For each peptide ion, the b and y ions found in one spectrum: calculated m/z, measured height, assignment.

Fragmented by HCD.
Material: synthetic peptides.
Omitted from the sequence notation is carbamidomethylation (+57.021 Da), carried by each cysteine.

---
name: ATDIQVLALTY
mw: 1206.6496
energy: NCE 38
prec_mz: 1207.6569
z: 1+
Mz: [173.092, 182.081, 283.129, 288.119, 401.203, 529.262, 628.330, 741.414, 812.451]
RelativeIntensity: [130, 30, 70, 999, 599, 300, 300, 70, 30]
annotation: ["b2", "y1", "y2", "b3", "b4", "b5", "b6", "b7", "b8"]

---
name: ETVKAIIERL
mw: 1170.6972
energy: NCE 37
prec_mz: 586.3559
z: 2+
Mz: [132.102, 231.098, 288.203, 417.246, 421.777, 458.261, 471.311, 520.809, 529.298, 530.330, 642.382, 643.414, 714.451, 842.546, 941.614, 1042.662]
RelativeIntensity: [10, 150, 100, 130, 110, 10, 10, 60, 50, 340, 20, 430, 999, 509, 120, 10]
annotation: ["y1", "b2", "y2", "y3", "y7^2", "b4", "y8^2", "b9^2", "b5", "y4", "b6", "y5", "y6", "y7", "y8", "y9"]

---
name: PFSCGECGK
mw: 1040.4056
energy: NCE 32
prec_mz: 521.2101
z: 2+
Mz: [147.113, 204.134, 245.128, 332.160, 355.633, 364.165, 472.684, 492.191, 493.208, 550.229, 678.255, 710.260, 797.292, 944.360]
RelativeIntensity: [50, 70, 250, 70, 10, 260, 20, 20, 40, 190, 30, 200, 999, 539]
annotation: ["y1", "y2", "b2", "b3", "y6^2", "y3", "y8^2", "b4", "y4", "y5", "b6", "y6", "y7", "y8"]

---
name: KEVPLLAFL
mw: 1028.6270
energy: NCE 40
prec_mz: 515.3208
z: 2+
Mz: [132.102, 258.145, 279.170, 357.213, 454.266, 567.350, 673.428, 680.434, 751.471, 898.540]
RelativeIntensity: [559, 150, 999, 539, 120, 989, 20, 869, 959, 80]
annotation: ["y1", "b2", "y2", "b3", "b4", "b5", "y6", "b6", "b7", "b8"]

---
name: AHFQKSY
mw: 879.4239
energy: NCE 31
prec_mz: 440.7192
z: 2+
Mz: [182.081, 209.103, 269.113, 350.182, 356.172, 397.208, 405.201, 484.230, 525.267, 612.325, 672.335, 699.357]
RelativeIntensity: [310, 999, 210, 50, 310, 230, 280, 80, 50, 60, 110, 30]
annotation: ["y1", "b2", "y2", "b6^2", "b3", "y3", "y6^2", "b4", "y4", "b5", "y5", "b6"]